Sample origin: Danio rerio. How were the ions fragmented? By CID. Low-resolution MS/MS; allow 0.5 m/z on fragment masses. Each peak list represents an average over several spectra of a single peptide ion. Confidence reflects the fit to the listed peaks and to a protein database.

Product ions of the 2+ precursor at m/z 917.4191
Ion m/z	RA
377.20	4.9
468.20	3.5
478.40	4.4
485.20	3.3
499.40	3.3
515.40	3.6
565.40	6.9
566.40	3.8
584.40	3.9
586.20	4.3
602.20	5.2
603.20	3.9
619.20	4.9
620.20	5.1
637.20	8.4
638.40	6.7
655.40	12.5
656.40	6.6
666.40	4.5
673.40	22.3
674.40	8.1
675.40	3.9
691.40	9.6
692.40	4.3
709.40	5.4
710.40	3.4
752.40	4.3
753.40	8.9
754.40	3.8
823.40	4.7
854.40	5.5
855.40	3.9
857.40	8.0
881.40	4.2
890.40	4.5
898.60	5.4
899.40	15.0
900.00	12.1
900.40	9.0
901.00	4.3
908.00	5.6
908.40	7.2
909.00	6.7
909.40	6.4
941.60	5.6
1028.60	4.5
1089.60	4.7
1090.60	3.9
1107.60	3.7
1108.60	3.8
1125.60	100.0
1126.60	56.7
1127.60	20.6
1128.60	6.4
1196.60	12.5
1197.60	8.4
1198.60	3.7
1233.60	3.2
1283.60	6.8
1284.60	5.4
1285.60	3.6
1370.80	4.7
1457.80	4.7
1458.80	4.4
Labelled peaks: y(4) at 478.40 | y(5) at 565.40 | b(7)-H2O at 620.20 | y(6) at 666.40 | b(8)-H2O at 691.40 | b(8)-H2O 13C at 692.40 | b(8) at 709.40 | y(7) at 753.40 | y(7) 13C at 754.40 | y(17)++ at 823.40 | y(8) at 854.40 | y(9) at 941.60 | y(10) at 1028.60 | y(11)-H2O at 1107.60 | y(11)-NH3 at 1108.60 | y(11) at 1125.60 | y(11) 13C at 1126.60 | y(12) at 1196.60 | y(12) 13C at 1197.60 | y(13) at 1283.60 | y(13) 13C at 1284.60 | y(14) at 1370.80
Potential peptides:
1. TSSTSSSAPSSTSTSTTTR 99%
Chemical formula: C69H120N22O36
Intensity explained: 51%
Backbone bonds with an ion: 12 of 18
Residues the ladder does not order: T1-S2, S3-S5, T16-R19